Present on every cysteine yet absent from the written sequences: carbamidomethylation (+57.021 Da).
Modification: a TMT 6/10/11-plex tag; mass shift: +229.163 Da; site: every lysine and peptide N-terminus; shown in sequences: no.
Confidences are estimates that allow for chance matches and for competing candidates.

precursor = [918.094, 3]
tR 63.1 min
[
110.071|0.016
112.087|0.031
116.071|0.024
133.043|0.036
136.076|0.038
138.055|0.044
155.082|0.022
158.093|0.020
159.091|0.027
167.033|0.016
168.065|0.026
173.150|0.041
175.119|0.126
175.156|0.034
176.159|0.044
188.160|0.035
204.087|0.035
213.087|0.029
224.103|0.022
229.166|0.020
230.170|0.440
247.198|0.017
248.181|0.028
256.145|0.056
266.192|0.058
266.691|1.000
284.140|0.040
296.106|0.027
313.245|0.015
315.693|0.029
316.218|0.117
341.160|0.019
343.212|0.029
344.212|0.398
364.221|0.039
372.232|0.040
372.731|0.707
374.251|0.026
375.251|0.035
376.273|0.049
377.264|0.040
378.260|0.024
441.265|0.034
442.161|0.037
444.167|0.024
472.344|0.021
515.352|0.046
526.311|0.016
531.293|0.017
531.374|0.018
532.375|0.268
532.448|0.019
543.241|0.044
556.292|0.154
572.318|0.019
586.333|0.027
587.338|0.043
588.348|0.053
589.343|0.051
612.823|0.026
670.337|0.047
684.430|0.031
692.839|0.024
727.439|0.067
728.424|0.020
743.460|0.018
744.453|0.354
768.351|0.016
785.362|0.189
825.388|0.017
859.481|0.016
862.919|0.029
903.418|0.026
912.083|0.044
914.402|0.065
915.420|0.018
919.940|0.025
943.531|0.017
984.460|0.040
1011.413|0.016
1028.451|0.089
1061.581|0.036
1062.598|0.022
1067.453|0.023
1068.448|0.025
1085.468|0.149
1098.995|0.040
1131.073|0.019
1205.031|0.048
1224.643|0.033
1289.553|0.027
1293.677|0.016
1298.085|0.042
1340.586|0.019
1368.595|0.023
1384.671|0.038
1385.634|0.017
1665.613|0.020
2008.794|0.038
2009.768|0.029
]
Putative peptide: NPDNDENGPWCYTTDPDKR
Posterior probability: 0.99
Mods: only the fixed ones; Calculated mass: 2751.2601 Da; Protein's organism: Bos taurus; Measured neutral mass: 2751.260 Da; Residues whose order the peaks leave open: P9-W10, P16-D17
Assigned peaks: immonium R-NH3 112.087; immonium C(cam) 133.043; immonium Y 136.076; internal GP 155.082; y1-NH3 158.093; immonium W 159.091; y1 175.119; internal PD 213.087; whole tag 230.170; internal PW-CO 256.145; y2^2 266.691; internal PW 284.140; y3-NH3^2 315.693; a1 316.218; internal GPW 341.160; b1 344.212; y4-NH3^2 364.221; y4^2 372.731; b2 441.265; internal PWC 444.167; y2-NH3 515.352; y7^2 531.293; y2 532.375; b3 556.292; y8^2 612.823; b4 670.337; y9^2 692.839; y4 744.453; b5 785.362; y5 859.481; y12^2 862.919; precursor-H2O^3 912.083; b6 914.402; y13^2 919.940; y14^2 984.460; b7-NH3 1011.413; b7 1028.451; y7 1061.581; b8-H2O 1067.453; b8-NH3 1068.448; b8 1085.468; y16^2 1098.995; y18^2 1205.031; y8 1224.643; b10 1368.595; y9 1384.671

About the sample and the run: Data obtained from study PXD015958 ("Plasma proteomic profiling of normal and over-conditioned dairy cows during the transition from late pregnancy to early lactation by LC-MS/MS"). This sample is of Bos taurus origin. Recorded for this sample: strain: Holstein; material: blood plasma. Digestion was done with trypsin. The spectra were recorded on Q Exactive Plus.